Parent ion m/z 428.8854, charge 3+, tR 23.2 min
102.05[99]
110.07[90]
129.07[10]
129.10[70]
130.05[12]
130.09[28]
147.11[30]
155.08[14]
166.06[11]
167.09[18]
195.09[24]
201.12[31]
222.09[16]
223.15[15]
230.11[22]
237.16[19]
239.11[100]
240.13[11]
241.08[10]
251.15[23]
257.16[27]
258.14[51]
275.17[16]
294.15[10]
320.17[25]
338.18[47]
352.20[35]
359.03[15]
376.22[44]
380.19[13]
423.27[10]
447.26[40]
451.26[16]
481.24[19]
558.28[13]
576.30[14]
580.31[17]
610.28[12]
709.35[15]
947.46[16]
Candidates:
- VTHLEEEATQK, probability 0.99
Molecular formula: C54H89N15O21 | Calculated mass: 1283.6357 Da | Share of listed intensity explained: 84% | Backbone bonds with an ion: 9 of 10 | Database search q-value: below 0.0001 | Precursor neutral mass: 1283.634 Da
Annotation:
102.05[99] <Imm-E>
110.07[90] <Imm-H>
129.07[10] <?>
129.10[70] <y1-H2O>
130.05[12] <?>
130.09[28] <y1-NH3>
147.11[30] <y1>
155.08[14] <?>
166.06[11] <?>
167.09[18] <?>
195.09[24] <?>
201.12[31] <b2>
222.09[16] <?>
223.15[15] <internal HL-CO>
230.11[22] <internal TQ>
237.16[19] <?>
239.11[100] <internal TH>
240.13[11] <?>
241.08[10] <?>
251.15[23] <internal HL>
257.16[27] <y2-H2O>
258.14[51] <y2-NH3>
275.17[16] <y2>
294.15[10] <?>
320.17[25] <b3-H2O>
338.18[47] <b3>
352.20[35] <internal THL>
359.03[15] <?>
376.22[44] <y3>
380.19[13] <internal HLE>
423.27[10] <a4>
447.26[40] <y4>
451.26[16] <b4>
481.24[19] <internal THLE>
558.28[13] <y5-H2O>
576.30[14] <y5>
580.31[17] <b5>
610.28[12] <?>
709.35[15] <b6>
947.46[16] <y8>

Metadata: Recorded for this sample: material: cell pellet. Peptides were produced with trypsin as the protease. The instrument used was Q Exactive.